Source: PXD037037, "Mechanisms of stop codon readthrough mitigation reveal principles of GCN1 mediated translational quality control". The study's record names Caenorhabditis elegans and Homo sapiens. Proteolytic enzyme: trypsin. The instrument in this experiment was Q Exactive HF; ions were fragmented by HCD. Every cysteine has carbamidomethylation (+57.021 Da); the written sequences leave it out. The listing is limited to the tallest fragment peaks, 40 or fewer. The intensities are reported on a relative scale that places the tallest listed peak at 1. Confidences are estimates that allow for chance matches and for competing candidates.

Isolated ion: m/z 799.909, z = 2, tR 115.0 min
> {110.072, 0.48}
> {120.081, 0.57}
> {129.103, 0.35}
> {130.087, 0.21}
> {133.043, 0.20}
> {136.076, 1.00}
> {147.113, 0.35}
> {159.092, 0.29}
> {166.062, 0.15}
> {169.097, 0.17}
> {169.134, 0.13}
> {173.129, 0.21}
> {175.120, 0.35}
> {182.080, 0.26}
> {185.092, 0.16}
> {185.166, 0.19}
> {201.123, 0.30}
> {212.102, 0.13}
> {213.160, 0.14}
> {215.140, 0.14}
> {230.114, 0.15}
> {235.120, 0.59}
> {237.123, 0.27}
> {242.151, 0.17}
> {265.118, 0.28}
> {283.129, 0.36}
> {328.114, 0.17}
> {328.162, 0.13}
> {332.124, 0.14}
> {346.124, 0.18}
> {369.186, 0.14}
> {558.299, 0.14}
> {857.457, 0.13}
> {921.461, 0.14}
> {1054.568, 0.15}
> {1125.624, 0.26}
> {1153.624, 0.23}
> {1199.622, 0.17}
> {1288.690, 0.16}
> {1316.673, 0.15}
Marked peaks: immonium Y 136.076 | y1 182.080 | y2-H2O 265.118 | y2 283.129 | b3-H2O 328.114 | b3 346.124 | b9 1054.568 | a10 1125.624 | b10 1153.624 | a11 1288.690 | b11 1316.673
Interpretation: DTELIRPQTVYTY
Probability correct: 75%
Competing matches: something unlisted (25%)
Measured neutral mass: 1597.803 Da